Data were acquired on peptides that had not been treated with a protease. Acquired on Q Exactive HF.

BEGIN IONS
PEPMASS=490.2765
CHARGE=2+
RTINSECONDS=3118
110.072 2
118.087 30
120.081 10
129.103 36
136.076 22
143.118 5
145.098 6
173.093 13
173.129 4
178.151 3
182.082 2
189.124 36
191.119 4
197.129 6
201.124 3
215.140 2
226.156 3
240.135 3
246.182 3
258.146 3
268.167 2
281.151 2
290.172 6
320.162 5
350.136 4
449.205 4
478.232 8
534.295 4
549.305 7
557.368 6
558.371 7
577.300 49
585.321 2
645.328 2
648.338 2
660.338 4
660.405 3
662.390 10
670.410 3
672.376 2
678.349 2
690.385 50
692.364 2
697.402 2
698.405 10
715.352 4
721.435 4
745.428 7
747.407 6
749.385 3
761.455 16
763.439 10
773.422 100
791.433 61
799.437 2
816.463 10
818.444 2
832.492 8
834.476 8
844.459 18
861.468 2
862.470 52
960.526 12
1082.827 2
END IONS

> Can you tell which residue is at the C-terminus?
Valine, written V.

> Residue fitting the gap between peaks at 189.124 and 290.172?
That is a gap of 101.048, so it matches threonine (T) (residue mass 101.048).

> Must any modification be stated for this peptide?
No, there is none to report.

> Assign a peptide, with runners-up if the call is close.
KEGYVLTAV 0.99

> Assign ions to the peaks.
118.087 [y_1], 136.076 [imm. Y], 145.098 [int. TA-CO], 173.093 [int. TA], 189.124 [y_2], 197.129 [int. LT-H2O], 215.140 [int. LT], 240.135 [b_2-H2O], 258.146 [b_2], 290.172 [y_3], 320.162 [int. GYV], 350.136 [int. EGY], 449.205 [int. EGYV], 478.232 [b_4], 549.305 [a_5], 577.300 [b_5], 662.390 [a_6], 672.376 [b_6-H2O], 690.385 [b_6], 763.439 [a_7], 773.422 [b_7-H2O], 791.433 [b_7], 834.476 [a_8], 844.459 [b_8-H2O], 862.470 [b_8]

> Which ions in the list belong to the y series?
y1, y2 and y3.

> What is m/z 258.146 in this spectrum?
For m/z 258.146, the assignment is b_2: the first 2 residues (KE), charge 1+.

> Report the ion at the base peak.
That's b_7-H2O at m/z 773.422, in other words the first 7 residues (KEGYVLT), charge 1+ after loss of water.